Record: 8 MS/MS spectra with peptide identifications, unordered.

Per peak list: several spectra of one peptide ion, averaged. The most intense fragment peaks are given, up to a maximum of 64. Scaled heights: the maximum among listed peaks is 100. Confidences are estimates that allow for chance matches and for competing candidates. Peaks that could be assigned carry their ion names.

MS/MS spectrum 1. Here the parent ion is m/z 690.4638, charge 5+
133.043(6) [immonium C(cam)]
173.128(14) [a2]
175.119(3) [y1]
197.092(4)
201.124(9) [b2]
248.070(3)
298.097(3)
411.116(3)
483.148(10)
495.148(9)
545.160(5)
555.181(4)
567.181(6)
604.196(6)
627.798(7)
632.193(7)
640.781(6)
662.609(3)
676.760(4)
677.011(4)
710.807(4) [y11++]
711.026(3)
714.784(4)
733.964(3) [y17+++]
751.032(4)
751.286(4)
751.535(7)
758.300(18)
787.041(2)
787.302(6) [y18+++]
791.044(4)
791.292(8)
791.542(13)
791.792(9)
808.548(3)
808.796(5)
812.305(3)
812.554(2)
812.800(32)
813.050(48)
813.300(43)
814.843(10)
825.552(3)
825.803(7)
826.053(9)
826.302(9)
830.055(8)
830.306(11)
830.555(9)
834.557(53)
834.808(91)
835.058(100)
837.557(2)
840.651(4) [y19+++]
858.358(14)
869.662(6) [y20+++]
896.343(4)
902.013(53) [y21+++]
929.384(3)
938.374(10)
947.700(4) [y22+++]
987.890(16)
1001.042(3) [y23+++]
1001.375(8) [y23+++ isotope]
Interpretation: ISSC[Carbamidomethyl]C[Carbamidomethyl]HPSC[Carbamidomethyl]C[Carbamidomethyl]ESSC[Carbamidomethyl]C[Carbamidomethyl]RPC[Carbamidomethyl]C[Carbamidomethyl]C[Carbamidomethyl]VRPVC[Carbamidomethyl]GR
Certainty: 90%
Could also be: n/a
Chemical formula: C127H210N48O45S10; Calculated mass: 3447.2827 Da; Bond coverage: 10 of 26; Residues the ladder does not order: I1-S2, S3-C4, E11-R16, P17-G26

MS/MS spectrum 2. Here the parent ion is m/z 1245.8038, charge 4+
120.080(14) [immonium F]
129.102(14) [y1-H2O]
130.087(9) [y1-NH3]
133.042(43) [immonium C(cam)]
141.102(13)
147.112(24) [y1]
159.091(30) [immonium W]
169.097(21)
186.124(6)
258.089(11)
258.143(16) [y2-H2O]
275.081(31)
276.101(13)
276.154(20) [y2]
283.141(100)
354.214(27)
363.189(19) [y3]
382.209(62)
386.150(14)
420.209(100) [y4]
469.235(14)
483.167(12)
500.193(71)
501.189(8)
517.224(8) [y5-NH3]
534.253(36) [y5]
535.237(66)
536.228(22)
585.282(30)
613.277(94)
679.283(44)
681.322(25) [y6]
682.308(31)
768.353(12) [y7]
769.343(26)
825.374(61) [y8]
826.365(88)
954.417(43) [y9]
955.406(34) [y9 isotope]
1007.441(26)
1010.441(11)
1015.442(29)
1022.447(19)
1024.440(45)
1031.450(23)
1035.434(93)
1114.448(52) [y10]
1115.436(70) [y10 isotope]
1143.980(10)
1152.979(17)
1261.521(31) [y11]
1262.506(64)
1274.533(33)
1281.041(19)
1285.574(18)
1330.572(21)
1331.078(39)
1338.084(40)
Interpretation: GYISSARSGLSGLGSC[Carbamidomethyl]LPGSYLSSEC[Carbamidomethyl]HTSGFVGSGGWFC[Carbamidomethyl]EGSFNGSEK
Certainty: 90%
Could also be: n/a
Chemical formula: C213H315N59O74S3; Calculated mass: 4979.1861 Da; Bond coverage: 11 of 47; Residues the ladder does not order: G1-W37

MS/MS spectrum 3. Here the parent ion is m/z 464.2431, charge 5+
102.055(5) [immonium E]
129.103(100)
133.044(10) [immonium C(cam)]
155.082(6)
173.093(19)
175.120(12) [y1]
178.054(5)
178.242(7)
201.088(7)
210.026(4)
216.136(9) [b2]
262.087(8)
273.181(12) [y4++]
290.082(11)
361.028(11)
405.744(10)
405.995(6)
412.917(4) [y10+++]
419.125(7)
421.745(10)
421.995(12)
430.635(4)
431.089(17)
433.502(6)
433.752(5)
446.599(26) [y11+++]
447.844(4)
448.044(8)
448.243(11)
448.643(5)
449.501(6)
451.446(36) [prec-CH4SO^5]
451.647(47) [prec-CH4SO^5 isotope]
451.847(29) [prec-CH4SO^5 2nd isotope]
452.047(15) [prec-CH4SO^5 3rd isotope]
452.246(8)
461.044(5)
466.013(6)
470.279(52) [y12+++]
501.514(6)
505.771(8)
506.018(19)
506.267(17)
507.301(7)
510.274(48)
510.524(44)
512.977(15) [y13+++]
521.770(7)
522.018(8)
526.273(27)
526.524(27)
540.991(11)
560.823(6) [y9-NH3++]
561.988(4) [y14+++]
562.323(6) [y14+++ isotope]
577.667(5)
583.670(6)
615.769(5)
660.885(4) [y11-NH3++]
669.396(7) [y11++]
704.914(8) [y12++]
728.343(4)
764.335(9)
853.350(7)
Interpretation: SKC[Carbamidomethyl]EEM[Oxidation]KATVIRHGETLRR
Certainty: 90%
Could also be: n/a
Chemical formula: C94H165N33O31S2; Calculated mass: 2316.1791 Da; Bond coverage: 8 of 18; Residues the ladder does not order: S1-K2, C3-E5, V10-E15, T16-R18

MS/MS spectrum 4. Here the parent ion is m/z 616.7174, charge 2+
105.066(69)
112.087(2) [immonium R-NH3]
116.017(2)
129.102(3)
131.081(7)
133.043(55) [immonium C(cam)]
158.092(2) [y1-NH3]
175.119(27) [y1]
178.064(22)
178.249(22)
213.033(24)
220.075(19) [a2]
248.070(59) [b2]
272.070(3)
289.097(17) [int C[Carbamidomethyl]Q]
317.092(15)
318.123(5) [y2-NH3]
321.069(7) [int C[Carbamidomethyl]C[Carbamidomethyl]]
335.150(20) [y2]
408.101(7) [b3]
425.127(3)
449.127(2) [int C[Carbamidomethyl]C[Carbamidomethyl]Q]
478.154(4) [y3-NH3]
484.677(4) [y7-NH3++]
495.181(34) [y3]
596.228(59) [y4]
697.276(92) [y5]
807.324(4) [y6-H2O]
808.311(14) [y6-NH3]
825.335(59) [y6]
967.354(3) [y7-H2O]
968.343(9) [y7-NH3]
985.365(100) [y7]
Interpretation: SC[Carbamidomethyl]C[Carbamidomethyl]QTTC[Carbamidomethyl]C[Carbamidomethyl]R
Certainty: 99%
Could also be: n/a
Chemical formula: C42H73N17O18S4; Calculated mass: 1231.4202 Da; Bond coverage: 7 of 8; Residues the ladder does not order: S1-C2

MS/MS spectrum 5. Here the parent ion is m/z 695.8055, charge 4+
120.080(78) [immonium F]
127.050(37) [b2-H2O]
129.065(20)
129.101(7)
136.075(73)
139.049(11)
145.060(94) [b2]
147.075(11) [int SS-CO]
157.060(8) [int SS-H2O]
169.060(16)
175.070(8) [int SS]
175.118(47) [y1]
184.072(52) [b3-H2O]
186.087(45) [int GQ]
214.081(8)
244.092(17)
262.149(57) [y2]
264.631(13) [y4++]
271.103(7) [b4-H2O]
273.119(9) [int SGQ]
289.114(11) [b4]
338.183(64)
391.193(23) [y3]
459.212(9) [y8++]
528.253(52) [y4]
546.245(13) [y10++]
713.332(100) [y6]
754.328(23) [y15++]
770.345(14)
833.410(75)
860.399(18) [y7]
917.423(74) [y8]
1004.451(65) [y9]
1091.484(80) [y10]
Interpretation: GSGSGQSSGFGQHVSGSGQSSGFGQHESR
Certainty: 90%
Could also be: n/a
Chemical formula: C111H166N40O45; Calculated mass: 2779.1931 Da; Bond coverage: 12 of 28; Residues the ladder does not order: G1-S2, G3-S4, G5-V14, S15-Q19, G24-Q25

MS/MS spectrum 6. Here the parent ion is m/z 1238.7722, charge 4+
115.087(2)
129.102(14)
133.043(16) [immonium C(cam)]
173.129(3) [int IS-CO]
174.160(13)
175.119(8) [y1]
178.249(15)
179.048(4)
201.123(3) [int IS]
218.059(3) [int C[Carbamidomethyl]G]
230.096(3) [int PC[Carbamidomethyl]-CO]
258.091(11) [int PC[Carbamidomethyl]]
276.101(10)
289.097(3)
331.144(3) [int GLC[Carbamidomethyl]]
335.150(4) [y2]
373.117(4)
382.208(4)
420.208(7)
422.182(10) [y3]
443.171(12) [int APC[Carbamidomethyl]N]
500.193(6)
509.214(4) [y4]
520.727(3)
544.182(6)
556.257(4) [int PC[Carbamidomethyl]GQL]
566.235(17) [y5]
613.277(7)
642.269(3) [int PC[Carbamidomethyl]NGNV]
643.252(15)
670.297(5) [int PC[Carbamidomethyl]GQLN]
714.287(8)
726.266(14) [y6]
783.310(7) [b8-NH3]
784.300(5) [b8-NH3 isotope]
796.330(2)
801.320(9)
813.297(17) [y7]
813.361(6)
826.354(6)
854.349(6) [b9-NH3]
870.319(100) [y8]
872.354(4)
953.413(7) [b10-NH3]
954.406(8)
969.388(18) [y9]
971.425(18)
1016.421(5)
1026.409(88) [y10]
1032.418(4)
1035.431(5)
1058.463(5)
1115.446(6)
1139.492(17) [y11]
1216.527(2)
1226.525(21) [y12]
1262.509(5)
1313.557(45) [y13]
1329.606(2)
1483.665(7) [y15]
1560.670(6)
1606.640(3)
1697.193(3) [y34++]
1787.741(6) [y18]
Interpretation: SAPC[Carbamidomethyl]NGNVAVSTGLC[Carbamidomethyl]APC[Carbamidomethyl]GQLNTTC[Carbamidomethyl]GGGSC[Carbamidomethyl]GVGSC[Carbamidomethyl]GISSLGVGSC[Carbamidomethyl]GSSC[Carbamidomethyl]R
Certainty: 90%
Could also be: n/a
Chemical formula: C189H315N65O75S8; Calculated mass: 4951.0599 Da; Bond coverage: 16 of 49; Residues the ladder does not order: S1-A16, P17-V32, G33-C35, G36-I37

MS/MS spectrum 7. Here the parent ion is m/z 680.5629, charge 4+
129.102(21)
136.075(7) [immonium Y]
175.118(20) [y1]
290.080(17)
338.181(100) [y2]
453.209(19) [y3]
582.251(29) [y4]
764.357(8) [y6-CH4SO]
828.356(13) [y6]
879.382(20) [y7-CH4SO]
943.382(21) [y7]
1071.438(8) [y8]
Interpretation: KSDQSRLDSELKNM[Oxidation]QDM[Oxidation]VEDYR
Certainty: 90%
Could also be: n/a
Chemical formula: C109H179N33O44S2; Calculated mass: 2718.2225 Da; Bond coverage: 7 of 21; Residues the ladder does not order: K1-M14, M17-V18

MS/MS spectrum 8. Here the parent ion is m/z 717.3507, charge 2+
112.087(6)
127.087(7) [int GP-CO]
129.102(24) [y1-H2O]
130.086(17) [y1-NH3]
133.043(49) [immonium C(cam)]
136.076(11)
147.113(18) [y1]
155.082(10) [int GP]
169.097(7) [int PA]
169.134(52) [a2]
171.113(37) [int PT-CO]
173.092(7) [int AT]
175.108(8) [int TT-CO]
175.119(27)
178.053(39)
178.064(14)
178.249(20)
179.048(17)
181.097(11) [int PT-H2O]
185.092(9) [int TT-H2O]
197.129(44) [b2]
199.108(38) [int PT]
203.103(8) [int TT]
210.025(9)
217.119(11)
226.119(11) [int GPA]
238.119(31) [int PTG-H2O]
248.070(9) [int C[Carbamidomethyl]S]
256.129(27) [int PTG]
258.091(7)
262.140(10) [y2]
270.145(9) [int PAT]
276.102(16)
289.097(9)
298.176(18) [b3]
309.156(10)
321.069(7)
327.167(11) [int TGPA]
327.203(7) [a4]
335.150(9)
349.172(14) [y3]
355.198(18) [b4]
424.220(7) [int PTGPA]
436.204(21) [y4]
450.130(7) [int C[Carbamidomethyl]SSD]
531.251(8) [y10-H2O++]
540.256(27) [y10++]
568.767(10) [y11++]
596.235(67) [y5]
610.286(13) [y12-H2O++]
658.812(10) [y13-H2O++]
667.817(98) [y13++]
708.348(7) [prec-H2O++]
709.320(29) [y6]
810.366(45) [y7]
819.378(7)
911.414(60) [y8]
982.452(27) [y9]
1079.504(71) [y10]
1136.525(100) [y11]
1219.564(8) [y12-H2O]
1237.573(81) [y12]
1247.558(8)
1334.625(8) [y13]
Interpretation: VPTGPATTIC[Carbamidomethyl]SSDK
Certainty: 99%
Could also be: n/a
Chemical formula: C59H100N16O23S; Calculated mass: 1432.6868 Da; Bond coverage: 13 of 13; Residues the ladder does not order: none

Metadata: organism=Homo sapiens. Which fragmentation method? HCD.